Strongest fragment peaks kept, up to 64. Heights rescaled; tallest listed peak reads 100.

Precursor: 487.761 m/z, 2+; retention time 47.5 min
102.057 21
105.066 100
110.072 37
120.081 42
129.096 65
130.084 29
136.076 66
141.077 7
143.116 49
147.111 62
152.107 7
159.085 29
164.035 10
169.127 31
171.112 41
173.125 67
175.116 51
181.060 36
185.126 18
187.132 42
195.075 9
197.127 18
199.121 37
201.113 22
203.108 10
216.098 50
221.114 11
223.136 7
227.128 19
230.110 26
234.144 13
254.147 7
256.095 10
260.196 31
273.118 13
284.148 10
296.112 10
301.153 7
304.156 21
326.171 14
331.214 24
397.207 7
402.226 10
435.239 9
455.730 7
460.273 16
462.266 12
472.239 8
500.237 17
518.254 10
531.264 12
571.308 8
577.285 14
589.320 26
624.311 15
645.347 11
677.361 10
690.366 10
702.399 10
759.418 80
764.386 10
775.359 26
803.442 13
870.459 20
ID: SQGIEEALK - 99%
Modified residues: none
Chemical formula: C41H71N11O16
Monoisotopic mass: 973.5080 Da
Intensity explained: 24%
Backbone bonds with an ion: 6 of 8
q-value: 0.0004
Order not shown by the fragments: S1-Q2, E6-A7
Peak assignments:
* 130.084 = y1-NH3
* 147.111 = y1
* 216.098 = b2
* 256.095 = b3-NH3
* 260.196 = y2
* 273.118 = b3
* 435.239 = y8-H2O++
* 460.273 = y4
* 571.308 = y5-H2O
* 589.320 = y5
* 702.399 = y6
* 759.418 = y7
* 870.459 = y8-NH3

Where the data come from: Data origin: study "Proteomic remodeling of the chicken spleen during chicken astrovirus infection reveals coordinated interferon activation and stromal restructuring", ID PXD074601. Sample species: Gallus gallus. The sample: strain: specific-pathogen-free White Leghorn; material: spleen; time: 4 days post-infection. The protease used was trypsin. MS used: Q Exactive.